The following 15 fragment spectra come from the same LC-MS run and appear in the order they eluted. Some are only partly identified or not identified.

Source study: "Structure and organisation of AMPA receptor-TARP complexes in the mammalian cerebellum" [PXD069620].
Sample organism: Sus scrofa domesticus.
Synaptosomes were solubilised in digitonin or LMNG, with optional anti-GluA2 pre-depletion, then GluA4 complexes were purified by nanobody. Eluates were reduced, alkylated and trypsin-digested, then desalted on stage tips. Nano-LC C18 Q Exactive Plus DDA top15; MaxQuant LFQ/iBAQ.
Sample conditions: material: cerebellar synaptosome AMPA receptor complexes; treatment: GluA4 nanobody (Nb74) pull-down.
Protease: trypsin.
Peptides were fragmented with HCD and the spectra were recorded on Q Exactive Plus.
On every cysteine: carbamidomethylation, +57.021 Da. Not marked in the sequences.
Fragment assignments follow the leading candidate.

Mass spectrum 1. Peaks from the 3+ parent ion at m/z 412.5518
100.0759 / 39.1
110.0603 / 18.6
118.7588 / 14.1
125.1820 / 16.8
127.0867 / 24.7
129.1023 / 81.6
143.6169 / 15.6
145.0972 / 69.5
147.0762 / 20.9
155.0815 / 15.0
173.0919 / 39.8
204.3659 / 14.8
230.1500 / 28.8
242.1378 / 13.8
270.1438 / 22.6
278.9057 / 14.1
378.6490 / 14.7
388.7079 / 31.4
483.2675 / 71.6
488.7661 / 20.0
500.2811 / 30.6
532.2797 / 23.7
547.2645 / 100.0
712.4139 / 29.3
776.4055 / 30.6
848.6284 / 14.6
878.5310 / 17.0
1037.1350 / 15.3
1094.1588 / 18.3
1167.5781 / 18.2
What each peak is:
ion	m/z
y_4	547.2645
y_6	776.4055
y_6^2	388.7079
y_8^2	488.7661
y_9^2	532.2797
b_2	173.0919
y_4-CH4SO	483.2675
y_6-CH4SO	712.4139
y_9-CH4SO^2	500.2811
b_2-H2O	155.0815
a_2	145.0972
Possible sequences:
#1 ATSSLTKPQM[Oxidation]R [90%]
Calculated mass: 1234.6340 Da; Precursor error: -0.3 ppm; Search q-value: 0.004

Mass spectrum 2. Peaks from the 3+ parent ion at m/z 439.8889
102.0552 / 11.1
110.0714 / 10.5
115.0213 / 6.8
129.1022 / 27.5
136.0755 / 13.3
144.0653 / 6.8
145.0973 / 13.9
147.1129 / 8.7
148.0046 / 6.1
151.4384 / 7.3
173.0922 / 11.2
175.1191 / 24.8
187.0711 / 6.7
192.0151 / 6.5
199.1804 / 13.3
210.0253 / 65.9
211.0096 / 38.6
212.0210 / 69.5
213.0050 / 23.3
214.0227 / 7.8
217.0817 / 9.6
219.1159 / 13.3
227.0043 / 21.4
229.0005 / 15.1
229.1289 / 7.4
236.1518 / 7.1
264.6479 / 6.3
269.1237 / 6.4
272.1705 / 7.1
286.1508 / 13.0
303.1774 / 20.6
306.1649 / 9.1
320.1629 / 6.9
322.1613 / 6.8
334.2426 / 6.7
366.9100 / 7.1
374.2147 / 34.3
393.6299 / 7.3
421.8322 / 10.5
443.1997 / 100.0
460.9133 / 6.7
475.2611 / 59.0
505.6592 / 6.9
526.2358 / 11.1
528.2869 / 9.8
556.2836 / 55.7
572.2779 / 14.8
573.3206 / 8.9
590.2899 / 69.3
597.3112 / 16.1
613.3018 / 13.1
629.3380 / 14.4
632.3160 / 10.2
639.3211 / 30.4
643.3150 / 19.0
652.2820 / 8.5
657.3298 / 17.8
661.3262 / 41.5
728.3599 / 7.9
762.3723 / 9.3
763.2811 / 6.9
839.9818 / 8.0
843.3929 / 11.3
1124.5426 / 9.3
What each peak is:
ion	m/z
y_1	175.1191
y_2	303.1774
y_3	374.2147
y_4	475.2611
y_5	590.2899
y_6	661.3262
y_7	762.3723
b_4	443.1997
b_5	556.2836
b_6	657.3298
b_8	843.3929
b_11^2	572.2779
y_2-NH3	286.1508
y_4-H2O^2	229.1289
y_6-H2O	643.3150
y_6-H2O^2	322.1613
b_6-H2O	639.3211
b_6-H2O^2	320.1629
a_5	528.2869
a_6	629.3380
internal-TA-CO	145.0973
internal-TA	173.0922
internal-AD	187.0711
internal-DT	217.0817
Possible sequences:
#1 NRGDLTADTAQR [99%]
Calculated mass: 1316.6433 Da; Precursor error: +1.2 ppm; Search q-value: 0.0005

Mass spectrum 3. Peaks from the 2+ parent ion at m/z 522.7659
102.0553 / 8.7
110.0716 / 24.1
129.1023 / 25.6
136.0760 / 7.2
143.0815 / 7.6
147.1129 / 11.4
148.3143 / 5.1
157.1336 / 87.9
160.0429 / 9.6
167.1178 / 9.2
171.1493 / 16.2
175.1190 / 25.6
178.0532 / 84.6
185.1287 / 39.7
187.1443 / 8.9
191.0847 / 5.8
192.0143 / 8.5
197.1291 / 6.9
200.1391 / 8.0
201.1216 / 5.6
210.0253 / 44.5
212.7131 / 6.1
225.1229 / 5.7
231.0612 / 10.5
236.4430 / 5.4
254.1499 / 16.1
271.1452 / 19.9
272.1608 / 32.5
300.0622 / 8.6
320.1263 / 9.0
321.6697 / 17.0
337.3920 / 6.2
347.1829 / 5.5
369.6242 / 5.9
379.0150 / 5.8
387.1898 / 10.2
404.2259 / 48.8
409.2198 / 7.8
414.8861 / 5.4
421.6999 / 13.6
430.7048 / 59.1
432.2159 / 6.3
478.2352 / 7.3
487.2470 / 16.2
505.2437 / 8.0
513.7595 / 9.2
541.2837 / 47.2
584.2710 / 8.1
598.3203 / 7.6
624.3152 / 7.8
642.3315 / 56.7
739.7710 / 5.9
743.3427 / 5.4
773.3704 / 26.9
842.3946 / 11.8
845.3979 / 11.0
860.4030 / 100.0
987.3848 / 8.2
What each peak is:
ion	m/z
y_1	175.1190
y_4	404.2259
y_5	541.2837
y_5^2	271.1452
y_6	642.3315
y_6^2	321.6697
y_7	773.3704
y_7^2	387.1898
y_8	860.4030
y_8^2	430.7048
y_9^2	487.2470
b_2	185.1287
b_3	272.1608
y_6-H2O	624.3152
y_8-H2O	842.3946
y_8-H2O^2	421.6999
b_2-H2O	167.1178
b_3-H2O	254.1499
a_2	157.1336
p-H2O^2	513.7595
internal-LS	201.1216
internal-SMT	320.1263
imm(H)	110.0716
Possible sequences:
#1 ALSMTHGATR [99%]
Calculated mass: 1043.5182 Da; Precursor error: -0.9 ppm; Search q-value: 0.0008

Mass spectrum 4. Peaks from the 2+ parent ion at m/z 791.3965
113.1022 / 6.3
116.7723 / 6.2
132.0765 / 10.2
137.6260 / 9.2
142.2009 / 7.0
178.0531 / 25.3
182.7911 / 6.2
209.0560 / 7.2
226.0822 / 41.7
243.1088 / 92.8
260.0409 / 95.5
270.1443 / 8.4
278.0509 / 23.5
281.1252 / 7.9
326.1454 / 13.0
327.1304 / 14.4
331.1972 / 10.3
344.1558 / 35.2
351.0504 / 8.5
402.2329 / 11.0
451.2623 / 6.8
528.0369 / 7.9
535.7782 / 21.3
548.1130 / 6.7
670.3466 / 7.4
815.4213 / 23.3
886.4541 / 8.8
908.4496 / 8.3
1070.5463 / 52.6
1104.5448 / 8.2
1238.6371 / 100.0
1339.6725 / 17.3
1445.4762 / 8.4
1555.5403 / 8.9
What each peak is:
ion	m/z
y_3	331.1972
y_4	402.2329
y_8	815.4213
y_9	886.4541
y_11	1070.5463
y_11^2	535.7782
y_13	1238.6371
y_14	1339.6725
y_14^2	670.3466
b_2	243.1088
b_3	344.1558
b_2-NH3	226.0822
b_3-H2O	326.1454
b_3-NH3	327.1304
internal-TPA	270.1443
Possible sequences:
#1 NQTPAPSAPQTSAPSK [90%]
Calculated mass: 1580.7794 Da; Precursor error: -0.6 ppm; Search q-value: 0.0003

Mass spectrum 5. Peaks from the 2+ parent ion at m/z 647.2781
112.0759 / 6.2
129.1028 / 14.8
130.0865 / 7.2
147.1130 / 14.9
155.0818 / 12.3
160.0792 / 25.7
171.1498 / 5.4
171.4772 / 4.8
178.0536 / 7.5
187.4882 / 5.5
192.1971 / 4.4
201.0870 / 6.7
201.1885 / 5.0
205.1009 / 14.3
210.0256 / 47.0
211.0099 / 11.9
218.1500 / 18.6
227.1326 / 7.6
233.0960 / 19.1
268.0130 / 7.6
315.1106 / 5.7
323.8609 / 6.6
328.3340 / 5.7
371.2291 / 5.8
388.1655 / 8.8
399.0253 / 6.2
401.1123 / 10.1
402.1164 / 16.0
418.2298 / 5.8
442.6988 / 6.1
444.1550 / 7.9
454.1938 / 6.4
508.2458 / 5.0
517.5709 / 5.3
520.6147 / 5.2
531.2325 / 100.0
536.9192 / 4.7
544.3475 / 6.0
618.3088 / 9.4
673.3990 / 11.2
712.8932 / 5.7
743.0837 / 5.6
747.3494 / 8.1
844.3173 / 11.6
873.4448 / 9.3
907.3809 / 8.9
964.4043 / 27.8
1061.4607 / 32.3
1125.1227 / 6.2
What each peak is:
ion	m/z
y_1	147.1130
y_2	218.1500
y_4	418.2298
y_6	618.3088
y_7	747.3494
y_8	907.3809
y_8^2	454.1938
y_9	964.4043
y_10	1061.4607
y_10^2	531.2325
b_2	233.0960
y_1-H2O	129.1028
y_1-NH3	130.0865
a_2	205.1009
internal-PG	155.0818
internal-EA	201.0870
internal-PGC	315.1106
internal-PGCE	444.1550
Possible sequences:
#1 MTPGCEAEAEAK [99%]
Calculated mass: 1292.5377 Da; Precursor error: +3.1 ppm; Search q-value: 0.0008

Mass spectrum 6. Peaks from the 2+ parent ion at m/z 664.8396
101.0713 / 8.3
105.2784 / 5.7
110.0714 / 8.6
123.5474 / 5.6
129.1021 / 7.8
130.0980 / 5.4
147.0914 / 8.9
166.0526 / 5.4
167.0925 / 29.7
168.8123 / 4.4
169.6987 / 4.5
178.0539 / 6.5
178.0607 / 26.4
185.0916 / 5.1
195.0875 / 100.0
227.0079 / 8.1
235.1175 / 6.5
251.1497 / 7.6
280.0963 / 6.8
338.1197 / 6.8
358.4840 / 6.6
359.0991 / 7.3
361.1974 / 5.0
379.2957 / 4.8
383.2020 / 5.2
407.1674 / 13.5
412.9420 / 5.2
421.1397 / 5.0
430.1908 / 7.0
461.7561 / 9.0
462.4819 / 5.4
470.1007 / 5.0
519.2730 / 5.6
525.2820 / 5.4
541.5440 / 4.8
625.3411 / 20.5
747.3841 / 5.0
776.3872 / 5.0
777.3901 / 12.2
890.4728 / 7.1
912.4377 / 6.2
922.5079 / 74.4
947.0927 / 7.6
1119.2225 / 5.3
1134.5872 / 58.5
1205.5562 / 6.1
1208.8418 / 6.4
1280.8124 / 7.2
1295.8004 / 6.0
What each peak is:
ion	m/z
y_5	625.3411
y_8	922.5079
y_8^2	461.7561
y_9^2	519.2730
y_10	1134.5872
b_2	195.0875
b_4	407.1674
y_3-NH3	383.2020
y_6-NH3^2	361.1974
a_2	167.0925
internal-PS	185.0916
internal-HP	235.1175
imm(Q)	101.0713
imm(H)	110.0714
Possible sequences:
#1 GHPDPSLPQPQR [90%]
Calculated mass: 1327.6633 Da; Precursor error: +1.0 ppm; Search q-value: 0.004

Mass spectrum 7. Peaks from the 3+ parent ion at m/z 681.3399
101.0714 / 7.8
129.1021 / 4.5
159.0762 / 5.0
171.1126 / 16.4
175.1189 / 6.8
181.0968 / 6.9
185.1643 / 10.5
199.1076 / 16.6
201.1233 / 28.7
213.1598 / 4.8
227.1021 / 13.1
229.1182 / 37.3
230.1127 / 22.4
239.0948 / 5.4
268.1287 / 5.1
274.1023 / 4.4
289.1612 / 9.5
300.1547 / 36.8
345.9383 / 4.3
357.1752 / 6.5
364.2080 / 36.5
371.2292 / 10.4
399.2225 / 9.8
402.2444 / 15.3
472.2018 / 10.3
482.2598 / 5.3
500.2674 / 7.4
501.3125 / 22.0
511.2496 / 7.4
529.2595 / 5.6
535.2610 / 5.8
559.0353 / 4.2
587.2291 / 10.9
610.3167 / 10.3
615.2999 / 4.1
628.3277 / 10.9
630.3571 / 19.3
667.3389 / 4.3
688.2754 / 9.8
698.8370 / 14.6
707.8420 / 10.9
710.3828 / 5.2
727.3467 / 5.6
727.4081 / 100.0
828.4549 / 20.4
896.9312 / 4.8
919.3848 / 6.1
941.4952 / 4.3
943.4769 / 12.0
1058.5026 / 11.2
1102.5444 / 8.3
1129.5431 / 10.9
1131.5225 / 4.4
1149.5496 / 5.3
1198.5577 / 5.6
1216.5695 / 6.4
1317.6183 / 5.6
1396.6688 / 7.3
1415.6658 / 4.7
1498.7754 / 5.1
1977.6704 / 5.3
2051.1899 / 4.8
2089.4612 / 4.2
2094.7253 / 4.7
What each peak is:
ion	m/z
y_1	175.1189
y_2	289.1612
y_3	402.2444
y_4	501.3125
y_5	630.3571
y_6	727.4081
y_6^2	364.2080
y_7	828.4549
y_8	943.4769
y_9	1058.5026
y_10	1129.5431
y_11	1216.5695
y_12	1317.6183
y_13^2	707.8420
b_2	229.1182
b_3	300.1547
b_4	399.2225
b_5	500.2674
b_6	628.3277
y_6-NH3	710.3828
y_11-H2O	1198.5577
y_13-H2O	1396.6688
y_13-H2O^2	698.8370
b_5-H2O	482.2598
b_6-H2O	610.3167
a_2	201.1233
a_4	371.2292
internal-SA	159.0762
internal-AV	171.1126
internal-PT-H2O	181.0968
internal-VL-CO	185.1643
internal-PT	199.1076
internal-VL	213.1598
internal-PE	227.1021
internal-TQ	230.1127
internal-SAD	274.1023
internal-PTSA	357.1752
internal-PTSAD	472.2018
internal-PTSADD	587.2291
imm(Q)	101.0714
Possible sequences:
#1 VEAVTQPTSADDTPEVLNR [99%]
Calculated mass: 2040.9964 Da; Precursor error: +0.7 ppm; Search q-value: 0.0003

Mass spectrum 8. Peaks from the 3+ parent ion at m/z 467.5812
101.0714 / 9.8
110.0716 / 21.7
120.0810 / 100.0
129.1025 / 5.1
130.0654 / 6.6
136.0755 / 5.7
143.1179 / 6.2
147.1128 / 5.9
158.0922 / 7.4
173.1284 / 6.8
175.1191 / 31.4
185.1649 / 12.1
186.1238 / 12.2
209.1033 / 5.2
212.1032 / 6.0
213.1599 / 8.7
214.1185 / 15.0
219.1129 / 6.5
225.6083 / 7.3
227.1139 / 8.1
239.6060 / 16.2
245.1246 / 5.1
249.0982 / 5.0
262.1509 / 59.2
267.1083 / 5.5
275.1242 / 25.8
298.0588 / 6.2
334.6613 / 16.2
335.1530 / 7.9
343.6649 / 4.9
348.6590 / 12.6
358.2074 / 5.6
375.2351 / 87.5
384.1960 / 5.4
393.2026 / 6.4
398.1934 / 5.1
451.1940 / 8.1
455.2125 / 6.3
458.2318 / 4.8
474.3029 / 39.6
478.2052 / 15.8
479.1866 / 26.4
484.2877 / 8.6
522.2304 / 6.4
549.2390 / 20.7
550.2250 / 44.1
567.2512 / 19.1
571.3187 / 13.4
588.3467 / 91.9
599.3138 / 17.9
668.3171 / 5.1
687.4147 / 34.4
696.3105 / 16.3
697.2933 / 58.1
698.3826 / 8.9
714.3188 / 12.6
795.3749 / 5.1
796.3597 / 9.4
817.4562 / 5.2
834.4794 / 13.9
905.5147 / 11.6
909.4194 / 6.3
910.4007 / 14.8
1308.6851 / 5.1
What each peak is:
ion	m/z
y_1	175.1191
y_2	262.1509
y_3	375.2351
y_4	474.3029
y_5	588.3467
y_6	687.4147
y_7	834.4794
y_8	905.5147
b_5	567.2512
b_6	714.3188
y_1-NH3	158.0922
y_2-NH3	245.1246
y_3-NH3	358.2074
y_5-NH3	571.3187
y_7-NH3	817.4562
b_2-H2O	212.1032
b_4-H2O	478.2052
b_4-NH3	479.1866
b_4-H2O^2	239.6060
b_5-H2O	549.2390
b_5-NH3	550.2250
b_5-H2O^2	275.1242
b_6-H2O	696.3105
b_6-NH3	697.2933
b_6-H2O^2	348.6590
b_7-H2O	795.3749
b_7-NH3	796.3597
b_7-H2O^2	398.1934
b_8-H2O	909.4194
b_8-NH3	910.4007
b_8-H2O^2	455.2125
a_1	101.0714
internal-VL-CO	185.1649
internal-VN-CO	186.1238
internal-HA	209.1033
internal-VL	213.1599
internal-VN	214.1185
internal-AF	219.1129
internal-EH-H2O	249.0982
internal-EH	267.1083
imm(H)	110.0716
imm(F)	120.0810
Possible sequences:
#1 QTEHAFVNVLSR [99%]
Calculated mass: 1399.7208 Da; Precursor error: +0.7 ppm; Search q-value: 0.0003

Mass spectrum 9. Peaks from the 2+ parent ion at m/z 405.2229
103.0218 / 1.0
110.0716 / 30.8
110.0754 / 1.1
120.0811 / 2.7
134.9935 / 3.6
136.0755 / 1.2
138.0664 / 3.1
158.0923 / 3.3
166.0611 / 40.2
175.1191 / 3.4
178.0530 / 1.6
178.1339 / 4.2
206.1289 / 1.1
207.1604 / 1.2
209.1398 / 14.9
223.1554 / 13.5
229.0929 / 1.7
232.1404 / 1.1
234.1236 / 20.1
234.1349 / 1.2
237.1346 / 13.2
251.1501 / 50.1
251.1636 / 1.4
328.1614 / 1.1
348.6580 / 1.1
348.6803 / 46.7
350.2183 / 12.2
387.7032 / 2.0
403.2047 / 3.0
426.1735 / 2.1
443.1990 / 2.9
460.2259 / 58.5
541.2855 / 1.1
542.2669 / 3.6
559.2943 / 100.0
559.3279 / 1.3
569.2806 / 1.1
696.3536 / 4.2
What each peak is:
ion	m/z
y_1	175.1191
y_2	232.1404
y_6	559.2943
y_7	696.3536
y_7^2	348.6803
b_2	251.1501
y_1-NH3	158.0923
y_6-NH3	542.2669
a_2	223.1554
internal-AGQA	328.1614
imm(H)	110.0716
Possible sequences:
#1 LHAGQAGR [40%]
#2 HLAGQAGR [35%]
Two adjacent residues could be the other way round.

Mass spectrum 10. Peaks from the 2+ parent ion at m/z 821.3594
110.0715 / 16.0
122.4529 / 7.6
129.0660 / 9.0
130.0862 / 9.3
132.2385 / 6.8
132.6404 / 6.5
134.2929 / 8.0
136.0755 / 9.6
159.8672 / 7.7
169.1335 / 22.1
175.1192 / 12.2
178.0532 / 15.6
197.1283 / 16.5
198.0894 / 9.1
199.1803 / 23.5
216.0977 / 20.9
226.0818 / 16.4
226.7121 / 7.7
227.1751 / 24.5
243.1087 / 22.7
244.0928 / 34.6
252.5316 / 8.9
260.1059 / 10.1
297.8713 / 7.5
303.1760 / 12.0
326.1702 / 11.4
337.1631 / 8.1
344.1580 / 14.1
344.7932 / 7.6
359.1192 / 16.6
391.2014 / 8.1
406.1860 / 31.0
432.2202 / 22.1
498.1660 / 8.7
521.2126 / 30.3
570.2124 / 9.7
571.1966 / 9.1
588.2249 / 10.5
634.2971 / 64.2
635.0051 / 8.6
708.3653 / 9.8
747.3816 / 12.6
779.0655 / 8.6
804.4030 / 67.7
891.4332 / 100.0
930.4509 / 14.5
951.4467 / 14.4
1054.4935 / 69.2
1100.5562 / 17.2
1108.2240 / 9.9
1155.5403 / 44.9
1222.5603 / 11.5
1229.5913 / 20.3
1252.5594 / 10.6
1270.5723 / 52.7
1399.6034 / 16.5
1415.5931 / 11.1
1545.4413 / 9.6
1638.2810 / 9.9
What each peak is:
ion	m/z
y_1	175.1192
y_3	406.1860
y_4	521.2126
y_5	634.2971
y_6	747.3816
y_7	804.4030
y_8	891.4332
y_9	1054.4935
y_10	1155.5403
y_11	1270.5723
y_12	1399.6034
b_2	129.0660
b_3	243.1087
b_6	588.2249
y_11-H2O	1252.5594
b_3-NH3	226.0818
b_6-H2O	570.2124
b_6-NH3	571.1966
internal-IL-CO	199.1803
internal-NE-CO	216.0977
internal-IL	227.1751
internal-NE	244.0928
internal-NED	359.1192
imm(Y)	136.0755
Possible sequences:
#1 GANEDTYSGILDCAR [99%]
Calculated mass: 1640.7100 Da; Precursor error: -3.5 ppm; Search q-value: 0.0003

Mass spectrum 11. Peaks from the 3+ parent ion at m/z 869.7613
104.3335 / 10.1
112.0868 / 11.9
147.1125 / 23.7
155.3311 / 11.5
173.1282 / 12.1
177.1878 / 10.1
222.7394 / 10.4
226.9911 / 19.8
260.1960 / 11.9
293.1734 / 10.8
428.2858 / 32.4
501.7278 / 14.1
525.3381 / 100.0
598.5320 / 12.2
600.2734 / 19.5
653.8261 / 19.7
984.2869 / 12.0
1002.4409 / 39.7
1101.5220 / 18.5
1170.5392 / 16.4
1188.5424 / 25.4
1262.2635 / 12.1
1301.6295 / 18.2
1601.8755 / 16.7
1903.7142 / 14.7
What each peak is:
ion	m/z
y_1	147.1125
y_2	260.1960
y_4	428.2858
y_5	525.3381
y_11^2	653.8261
b_6	600.2734
b_10	1002.4409
b_10^2	501.7278
b_11	1101.5220
b_12	1188.5424
b_13	1301.6295
b_12-H2O	1170.5392
imm(R-NH3)	112.0868
Possible sequences:
#1 GRSPSDISSDVSIQM[Oxidation]TQNYPPAIK [90%]
Calculated mass: 2606.2646 Da; Precursor error: -1.0 ppm; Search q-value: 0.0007

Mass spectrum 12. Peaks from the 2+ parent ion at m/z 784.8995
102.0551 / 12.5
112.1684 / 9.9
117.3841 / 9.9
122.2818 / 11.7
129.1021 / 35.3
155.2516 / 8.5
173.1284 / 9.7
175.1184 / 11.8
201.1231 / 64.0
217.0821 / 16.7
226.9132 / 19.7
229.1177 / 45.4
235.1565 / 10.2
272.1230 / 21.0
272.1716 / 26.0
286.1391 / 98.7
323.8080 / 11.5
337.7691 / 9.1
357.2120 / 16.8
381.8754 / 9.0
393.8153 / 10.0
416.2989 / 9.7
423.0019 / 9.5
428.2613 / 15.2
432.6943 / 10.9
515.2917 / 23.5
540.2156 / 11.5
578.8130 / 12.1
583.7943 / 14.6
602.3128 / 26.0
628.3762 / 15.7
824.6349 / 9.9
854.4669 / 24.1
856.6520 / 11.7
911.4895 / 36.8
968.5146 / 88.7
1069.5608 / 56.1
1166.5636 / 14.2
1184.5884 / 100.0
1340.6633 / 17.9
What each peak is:
ion	m/z
y_1	175.1184
y_2	272.1716
y_4	428.2613
y_5	515.2917
y_6	628.3762
y_8	854.4669
y_9	911.4895
y_10	968.5146
y_11	1069.5608
y_12	1184.5884
b_2	229.1177
b_3	286.1391
y_12-H2O^2	583.7943
a_2	201.1231
internal-DT	217.0821
internal-GVD	272.1230
internal-LSGV	357.2120
imm(E)	102.0551
Possible sequences:
#1 DIGVDTGGPELSGVPR [99%]
Calculated mass: 1567.7842 Da; Precursor error: +0.2 ppm; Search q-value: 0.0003

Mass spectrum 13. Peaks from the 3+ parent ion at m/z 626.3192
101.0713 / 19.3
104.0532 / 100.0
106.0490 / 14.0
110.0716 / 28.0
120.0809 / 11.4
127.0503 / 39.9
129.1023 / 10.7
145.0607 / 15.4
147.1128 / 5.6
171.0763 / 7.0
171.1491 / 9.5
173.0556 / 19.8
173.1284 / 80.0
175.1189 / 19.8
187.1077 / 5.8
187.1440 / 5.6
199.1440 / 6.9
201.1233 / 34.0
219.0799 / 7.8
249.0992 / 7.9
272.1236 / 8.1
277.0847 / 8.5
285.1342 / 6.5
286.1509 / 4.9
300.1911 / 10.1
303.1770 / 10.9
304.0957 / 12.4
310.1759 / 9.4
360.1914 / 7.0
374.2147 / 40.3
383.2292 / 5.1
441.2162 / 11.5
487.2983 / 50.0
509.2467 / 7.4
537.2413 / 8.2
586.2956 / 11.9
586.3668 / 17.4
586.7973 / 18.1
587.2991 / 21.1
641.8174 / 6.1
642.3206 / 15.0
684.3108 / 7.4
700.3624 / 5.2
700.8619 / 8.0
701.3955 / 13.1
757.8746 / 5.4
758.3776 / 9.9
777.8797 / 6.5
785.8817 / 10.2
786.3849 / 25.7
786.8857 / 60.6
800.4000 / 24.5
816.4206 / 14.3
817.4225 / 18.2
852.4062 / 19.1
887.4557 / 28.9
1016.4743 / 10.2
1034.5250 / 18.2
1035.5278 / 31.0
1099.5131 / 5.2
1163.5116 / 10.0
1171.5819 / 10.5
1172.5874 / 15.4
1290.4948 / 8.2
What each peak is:
ion	m/z
y_1	147.1128
y_2	310.1759
y_3	441.2162
y_6	800.4000
y_8	1016.4743
y_9	1163.5116
b_2	201.1233
b_3	300.1911
y_1-H2O	129.1023
y_9-CH4SO	1099.5131
a_2	173.1284
internal-PYV	360.1914
imm(M)	104.0532
Possible sequences:
#1 TVVVTTIM[Oxidation]ESPYVMYK [99%]
Calculated mass: 1875.9362 Da; Precursor error: -0.2 ppm; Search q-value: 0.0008

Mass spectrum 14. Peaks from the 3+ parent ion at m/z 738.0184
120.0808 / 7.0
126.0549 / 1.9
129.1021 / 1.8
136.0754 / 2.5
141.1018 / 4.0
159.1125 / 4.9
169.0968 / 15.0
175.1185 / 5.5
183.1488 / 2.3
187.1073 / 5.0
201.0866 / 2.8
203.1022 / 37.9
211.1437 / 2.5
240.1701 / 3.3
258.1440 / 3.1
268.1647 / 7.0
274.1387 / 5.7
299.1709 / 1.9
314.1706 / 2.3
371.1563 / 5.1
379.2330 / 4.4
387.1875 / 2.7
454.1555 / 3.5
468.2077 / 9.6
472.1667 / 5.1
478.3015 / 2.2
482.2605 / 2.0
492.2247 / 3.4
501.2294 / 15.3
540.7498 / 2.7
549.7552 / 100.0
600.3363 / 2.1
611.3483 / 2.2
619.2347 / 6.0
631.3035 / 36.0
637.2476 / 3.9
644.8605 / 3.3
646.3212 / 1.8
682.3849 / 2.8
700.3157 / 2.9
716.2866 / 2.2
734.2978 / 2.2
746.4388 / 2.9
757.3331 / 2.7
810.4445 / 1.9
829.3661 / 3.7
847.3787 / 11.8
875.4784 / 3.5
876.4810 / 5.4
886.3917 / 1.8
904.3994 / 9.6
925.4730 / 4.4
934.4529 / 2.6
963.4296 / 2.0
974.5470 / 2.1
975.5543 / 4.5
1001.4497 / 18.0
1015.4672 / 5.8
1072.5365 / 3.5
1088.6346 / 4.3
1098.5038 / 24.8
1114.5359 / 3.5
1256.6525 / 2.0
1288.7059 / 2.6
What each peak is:
ion	m/z
y_1	175.1185
y_5	631.3035
y_8	904.3994
y_9	1001.4497
y_9^2	501.2294
y_10	1098.5038
y_10^2	549.7552
b_6	637.2476
b_7	734.2978
b_8	847.3787
b_10	1015.4672
b_11	1114.5359
y_8-H2O	886.3917
y_9-H2O^2	492.2247
y_10-H2O^2	540.7498
b_5-H2O	472.1667
b_6-H2O	619.2347
b_7-H2O	716.2866
b_8-H2O	829.3661
internal-PA-CO	141.1018
internal-PA	169.0968
internal-PI-CO	183.1488
internal-PI	211.1437
internal-PAV	268.1647
internal-PGTD	371.1563
internal-PIPA	379.2330
internal-PPGTD	468.2077
internal-PIPAV	478.3015
imm(F)	120.0808
Possible sequences:
#1 ESGTDFPIPAVPPGTDPETER [90%]
Calculated mass: 2211.0332 Da; Precursor error: +0.1 ppm; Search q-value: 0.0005

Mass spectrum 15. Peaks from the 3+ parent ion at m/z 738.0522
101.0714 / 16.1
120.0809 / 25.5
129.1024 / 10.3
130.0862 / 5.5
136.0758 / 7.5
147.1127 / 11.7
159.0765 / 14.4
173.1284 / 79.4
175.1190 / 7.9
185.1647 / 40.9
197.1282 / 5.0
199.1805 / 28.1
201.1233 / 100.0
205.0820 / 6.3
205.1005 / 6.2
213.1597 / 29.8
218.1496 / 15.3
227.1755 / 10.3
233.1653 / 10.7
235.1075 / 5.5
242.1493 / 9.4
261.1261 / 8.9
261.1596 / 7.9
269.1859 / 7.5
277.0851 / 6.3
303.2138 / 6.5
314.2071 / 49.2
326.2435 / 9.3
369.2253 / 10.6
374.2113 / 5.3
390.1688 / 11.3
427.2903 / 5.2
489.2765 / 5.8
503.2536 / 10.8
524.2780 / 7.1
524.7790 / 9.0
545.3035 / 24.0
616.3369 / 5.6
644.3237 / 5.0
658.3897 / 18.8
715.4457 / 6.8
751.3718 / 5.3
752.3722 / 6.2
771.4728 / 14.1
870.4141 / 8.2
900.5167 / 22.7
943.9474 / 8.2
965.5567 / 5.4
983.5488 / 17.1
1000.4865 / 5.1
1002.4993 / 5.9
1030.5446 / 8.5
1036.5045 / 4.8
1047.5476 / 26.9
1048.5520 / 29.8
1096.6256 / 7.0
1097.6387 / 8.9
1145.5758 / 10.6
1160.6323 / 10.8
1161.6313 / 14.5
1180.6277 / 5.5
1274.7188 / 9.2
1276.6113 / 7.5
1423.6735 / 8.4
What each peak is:
ion	m/z
y_1	147.1127
y_2	303.2138
y_4	489.2765
y_6	715.4457
y_9	1030.5446
y_10	1145.5758
y_11	1276.6113
y_12	1423.6735
y_15^2	870.4141
y_16^2	943.9474
y_17^2	1000.4865
b_2	213.1597
b_3	326.2435
y_1-H2O	129.1024
y_1-NH3	130.0862
a_2	185.1647
imm(Q)	101.0714
imm(F)	120.0809
Possible sequences:
#1 VILFSTQFMDEADLLADRK [60%]
#2 VILFSTQFMDEADILADRK [35%]
I/L variants: identical fragment masses.
Looks chimeric with: TVLIM[Oxidation]ELINNVAK (2+), giving b_2 201.1233, y_2 218.1496, b_3 314.2071, b_4 427.2903, y_5 545.3035, y_6 658.3897, y_7 771.4728, y_8 900.5167, y_9 1047.5476, y_10 1160.6323